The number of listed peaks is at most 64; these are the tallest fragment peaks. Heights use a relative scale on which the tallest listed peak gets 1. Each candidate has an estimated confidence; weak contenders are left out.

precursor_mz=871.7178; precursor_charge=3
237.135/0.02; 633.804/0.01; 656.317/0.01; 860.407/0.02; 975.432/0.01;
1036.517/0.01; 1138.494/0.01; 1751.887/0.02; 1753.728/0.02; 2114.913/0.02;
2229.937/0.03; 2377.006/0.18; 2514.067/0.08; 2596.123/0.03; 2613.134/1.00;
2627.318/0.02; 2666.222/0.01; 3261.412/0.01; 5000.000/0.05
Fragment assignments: 656.317 y_5; 860.407 y_7 +GF; 975.432 y_8 +D; 1138.494 y_9 +Y; 633.804 y_10++ +K; 2114.913 y_17; 2229.937 y_18 +D; 2377.006 y_19 +F; 2514.067 y_20 +H; 237.135 b_2 +VH; 1753.728 b_14; 2613.134 p
Top hit: VHFDSTEEWTDKYDGFGYNFR
Match confidence: 0.90
Competing matches: none close
Modifications: none
Error: +2.7 ppm
Explained intensity: 90%
Bonds covered: 9 of 20
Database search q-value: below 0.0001
Residues whose order the peaks leave open: S5-D11, G15-F16, G17-R21

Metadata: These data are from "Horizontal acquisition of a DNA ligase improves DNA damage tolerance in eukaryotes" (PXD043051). The sample was prepared from Adineta vaga. Conditions of this sample: material: whole animal soluble protein extract. The digest was prepared with trypsin. Spectra were acquired on timsTOF Pro.